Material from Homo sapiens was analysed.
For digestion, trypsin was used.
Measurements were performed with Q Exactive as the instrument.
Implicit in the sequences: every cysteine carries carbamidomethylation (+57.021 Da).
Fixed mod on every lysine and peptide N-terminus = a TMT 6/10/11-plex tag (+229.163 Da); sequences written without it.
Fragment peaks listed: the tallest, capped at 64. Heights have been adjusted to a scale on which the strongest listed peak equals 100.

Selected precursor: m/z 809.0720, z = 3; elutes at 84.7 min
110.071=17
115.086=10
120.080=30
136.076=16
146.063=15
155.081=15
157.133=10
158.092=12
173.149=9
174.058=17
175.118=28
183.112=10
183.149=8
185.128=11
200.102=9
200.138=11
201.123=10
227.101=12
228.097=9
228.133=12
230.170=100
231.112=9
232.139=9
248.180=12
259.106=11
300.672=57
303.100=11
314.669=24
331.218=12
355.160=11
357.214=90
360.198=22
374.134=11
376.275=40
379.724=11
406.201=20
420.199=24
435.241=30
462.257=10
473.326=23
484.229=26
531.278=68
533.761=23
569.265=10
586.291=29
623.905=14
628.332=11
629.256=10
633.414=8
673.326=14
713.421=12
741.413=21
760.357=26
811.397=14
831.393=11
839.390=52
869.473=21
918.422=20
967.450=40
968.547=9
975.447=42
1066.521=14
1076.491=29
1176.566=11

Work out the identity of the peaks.
- y1, 175.12
- y2, 232.14
- y3, 360.20
- y5, 586.29
- y6, 673.33
- y7, 760.36
- y8, 831.39
- y9, 918.42
- y10, 975.45
- y11, 1076.49
- b1, 331.22
- b2, 462.26
- b3, 629.26
- b5, 839.39
- b6, 967.45
- b7, 1066.52
- y1-NH3, 158.09
- y5-NH3, 569.27
- b3-H3PO4, 531.28
- b4-H3PO4, 628.33
- b5-H3PO4, 741.41
- b6-H3PO4, 869.47
- b7-H3PO4, 968.55
- a5, 811.40
- int(PEQ), 355.16
- whole tag, 230.17

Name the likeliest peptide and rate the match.
TMS[Phospho]PIQVLAVTGSASSPEQGR
Posterior probability: 99%

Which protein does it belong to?
Filamin A-interacting protein 1-like (FILIP1L, Q4L180), residues 998 to 1018.

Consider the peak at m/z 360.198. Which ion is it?
That peak, m/z 360.198, is y3: the last 3 residues (QGR), charge 1+.